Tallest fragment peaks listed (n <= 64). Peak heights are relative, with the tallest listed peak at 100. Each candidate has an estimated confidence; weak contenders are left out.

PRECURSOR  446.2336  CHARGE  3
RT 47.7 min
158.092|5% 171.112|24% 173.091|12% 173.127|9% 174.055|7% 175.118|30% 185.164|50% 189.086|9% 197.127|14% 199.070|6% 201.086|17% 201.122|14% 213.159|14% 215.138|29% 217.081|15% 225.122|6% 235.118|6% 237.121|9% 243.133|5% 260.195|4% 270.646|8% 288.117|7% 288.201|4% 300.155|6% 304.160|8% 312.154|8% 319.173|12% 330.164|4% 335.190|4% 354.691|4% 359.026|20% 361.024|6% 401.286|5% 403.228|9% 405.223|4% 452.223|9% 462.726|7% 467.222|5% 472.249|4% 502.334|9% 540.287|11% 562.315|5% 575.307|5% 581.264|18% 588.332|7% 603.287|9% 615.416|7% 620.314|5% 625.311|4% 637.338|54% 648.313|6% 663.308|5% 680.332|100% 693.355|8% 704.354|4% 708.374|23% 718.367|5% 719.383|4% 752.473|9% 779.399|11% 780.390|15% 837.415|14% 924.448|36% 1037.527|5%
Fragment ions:
175.118: y_1+
304.160: y_2+
403.228: y_3+
540.287: y_4+
270.646: y_4++
637.338: y_5+
319.173: y_5++
708.374: y_6+
354.691: y_6++
837.415: y_7+
924.448: y_8+
462.726: y_8++
1037.527: y_9+
171.112: b_2+
300.155: b_3+
158.092: y_1-NH3+
620.314: y_5-NH3+
288.117: internal-SEA
312.154: internal-ELS-H2O
330.164: internal-ELS
405.223: internal-APHV
ID: VAELSEAPHVER (prob. 99%)
Elemental formula: C57H93N17O20
Monoisotopic mass: 1335.6783 Da
Order not fixed by the main ion series: V1-A2

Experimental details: Enzyme: trypsin. Acquisition was done on Q Exactive.